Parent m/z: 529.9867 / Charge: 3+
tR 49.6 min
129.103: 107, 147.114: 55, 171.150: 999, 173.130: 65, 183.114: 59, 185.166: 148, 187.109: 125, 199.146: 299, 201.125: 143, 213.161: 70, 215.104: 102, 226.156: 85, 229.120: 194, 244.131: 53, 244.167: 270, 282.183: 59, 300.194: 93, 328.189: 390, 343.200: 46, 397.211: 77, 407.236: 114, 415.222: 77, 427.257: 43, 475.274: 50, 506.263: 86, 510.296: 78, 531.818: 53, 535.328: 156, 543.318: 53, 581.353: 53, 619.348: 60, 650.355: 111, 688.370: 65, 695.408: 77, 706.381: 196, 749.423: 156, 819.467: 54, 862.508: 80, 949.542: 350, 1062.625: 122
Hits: {"VVLDVISLVDKYPK": 0.99}
Elemental formula: C75H126N16O21 | Calculated mass: 1586.9283 Da | Explained intensity: 89% | Bonds covered: 11 of 13 | Protein match: Ketohexokinase (KHK, P50053) | Measured neutral mass: 1586.938 Da
Annotation: a2 (171.150), internal-VLD (328.189), y8 (949.542), b2 (199.146), y2 (244.167), internal-LD (229.120), y6 (749.423), y4 (535.328), internal-VL-CO (185.166), internal-IS (201.125), internal-DV-CO (187.109), y9 (1062.625), y3 (407.236), y5 (650.355), y1-H2O (129.103), internal-DV (215.104), internal-VIS (300.194), internal-VDKY (506.263), y2-H2O (226.156), y7 (862.508), internal-DVIS (415.222), y12++ (695.408), internal-VL (213.161), internal-IS-CO (173.130), internal-VIS-H2O (282.183), internal-IS-H2O (183.114), y1 (147.114), y10++ (581.353), internal-DK (244.131), y9++ (531.818), y8++ (475.274), internal-VDK (343.200), b4 (427.257)

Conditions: The material is from Homo sapiens. Fragmentation was done with HCD.